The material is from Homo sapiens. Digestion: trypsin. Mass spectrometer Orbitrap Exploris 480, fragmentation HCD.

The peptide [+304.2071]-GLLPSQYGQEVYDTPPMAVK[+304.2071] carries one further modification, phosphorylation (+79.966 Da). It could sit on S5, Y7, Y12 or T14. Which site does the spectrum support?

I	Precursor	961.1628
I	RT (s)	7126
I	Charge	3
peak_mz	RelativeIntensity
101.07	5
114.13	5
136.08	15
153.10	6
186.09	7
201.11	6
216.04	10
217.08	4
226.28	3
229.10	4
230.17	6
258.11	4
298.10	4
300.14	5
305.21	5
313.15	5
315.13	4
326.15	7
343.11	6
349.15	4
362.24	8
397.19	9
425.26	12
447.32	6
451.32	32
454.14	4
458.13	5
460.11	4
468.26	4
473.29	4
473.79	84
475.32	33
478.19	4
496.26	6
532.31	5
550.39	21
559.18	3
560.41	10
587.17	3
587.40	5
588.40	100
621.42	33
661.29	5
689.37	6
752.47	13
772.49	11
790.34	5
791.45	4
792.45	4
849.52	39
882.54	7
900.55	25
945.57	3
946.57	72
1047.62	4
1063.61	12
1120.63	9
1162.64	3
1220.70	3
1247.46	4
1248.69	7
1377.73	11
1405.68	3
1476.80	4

It is Y12, and not T14, that fits y7 at 1047.62 and y8 at 1162.64. The observation of b7 at 1063.61, b8 at 1120.63 and b10 at 1377.73 is consistent with Y12 and inconsistent with Y7. The evidence from b6 at 900.55, b7 at 1063.61 and b10 at 1377.73 fits Y12 and not S5. Site assignment: Y12 ([+304.2071]-GLLPSQYGQEVY[+79.9663]DTPPMAVK[+304.2071]).

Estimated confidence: confident, 99%
Peak annotations: 101.07: Q immonium; 136.08: Y immonium; 186.09: GQ internal; 201.11: PM-CO internal; 216.04: Y(ph) immonium; 217.08: DT internal; 229.10: PM internal; 258.11: QE internal; 300.14: PMA internal; 305.21: tag ion; 313.15: PSQ internal; 315.13: GQE internal; 326.15: PPM internal; 343.11: VY[+79.9663] internal; 349.15: QYG internal; 362.24: b1; 397.19: PPMA internal; 425.26: y5 2+; 447.32: a2; 451.32: y1; 458.13: VY[+79.9663]D internal; 460.11: Y[+79.9663]DT internal; 473.79: y6 2+; 475.32: b2; 478.19: YGQE internal; 496.26: PPMAV internal; 550.39: y2; 559.18: VY[+79.9663]DT internal; 560.41: a3; 587.17: EVY[+79.9663]D internal; 588.40: b3; 621.42: y3; 661.29: PSQYGQ internal; 752.47: y4; 772.49: b5; 849.52: y5; 882.54: b6-H2O; 900.55: b6; 946.57: y6; 1047.62: y7; 1063.61: b7; 1120.63: b8; 1162.64: y8; 1220.70: a9; 1248.69: b9; 1377.73: b10; 1405.68: y9; 1476.80: b11